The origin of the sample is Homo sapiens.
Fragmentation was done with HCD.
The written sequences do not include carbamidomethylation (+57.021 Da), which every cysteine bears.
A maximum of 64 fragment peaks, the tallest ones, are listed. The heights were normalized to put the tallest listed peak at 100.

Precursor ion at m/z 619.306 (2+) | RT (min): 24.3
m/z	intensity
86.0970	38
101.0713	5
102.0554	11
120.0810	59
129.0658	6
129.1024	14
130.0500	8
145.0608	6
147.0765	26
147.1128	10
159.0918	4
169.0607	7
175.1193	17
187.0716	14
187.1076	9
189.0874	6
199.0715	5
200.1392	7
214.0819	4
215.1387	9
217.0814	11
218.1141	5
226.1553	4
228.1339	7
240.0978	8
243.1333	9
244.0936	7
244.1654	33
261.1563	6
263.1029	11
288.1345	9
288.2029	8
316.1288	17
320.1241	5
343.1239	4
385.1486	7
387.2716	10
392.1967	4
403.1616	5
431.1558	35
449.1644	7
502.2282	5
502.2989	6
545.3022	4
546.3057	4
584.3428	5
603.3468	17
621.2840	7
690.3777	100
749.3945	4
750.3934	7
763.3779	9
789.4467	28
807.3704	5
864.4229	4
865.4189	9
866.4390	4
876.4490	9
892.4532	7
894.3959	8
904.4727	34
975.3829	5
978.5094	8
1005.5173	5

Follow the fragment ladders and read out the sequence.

The uncharged mass of the precursor at m/z 619.306 (2+) is 1236.597 Da.

The y series goes from the C-terminus, and its starting value is water plus a proton (19.018):
y1 175.1193: +156.1015 = R
y2 288.2029: +113.0836 = L/I
y3 387.2716: +99.0687 = V
y4 502.2989: +115.0273 = D
y5 603.3468: +101.0479 = T
y6 690.3777: +87.0309 = S
y7 789.4467: +99.0690 = V
y8 904.4727: +115.0260 = D
MH+ - last y ion: 333.13 = possibly F + W, or M(+15.99) + W (order not shown)

b ladder (N-terminus first), start = proton (1.007):
b ion 187.0716: +186.0643 = possibly W, or A + D, or E + G (order not shown)
b ion 449.1644: +262.0928 = possibly D + F, or M + M (order not shown)

b 187.0716 plus y 904.4727 differs from the neutral mass plus two protons by 147.07 = F

Combined: <186.0643>FDVSTDVLR. These steps give only the mass of each gap. I and L are not distinguished.

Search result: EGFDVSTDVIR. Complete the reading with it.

The gap of 186.0643 is EG, calculated 186.064.
The whole peptide comes to 1236.599 Da, against 1236.597 measured.

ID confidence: 99%
Identified fragments: 175.1193 is y1, 288.2029 is y2, 387.2716 is y3, 502.2989 is y4, 603.3468 is y5, 690.3777 is y6, 789.4467 is y7, 904.4727 is y8, 187.0716 is b2, 449.1644 is b4, 169.0607 is b2-H2O, 316.1288 is b3-H2O, 431.1558 is b4-H2O, 102.0554 is a1, 187.1076 is internal VS, 189.0874 is internal ST, 199.0715 is internal TD-H2O, 217.0814 is internal TD, 263.1029 is internal FD, 320.1241 is internal GFD, 86.0970 is imm L/I, 120.0810 is imm F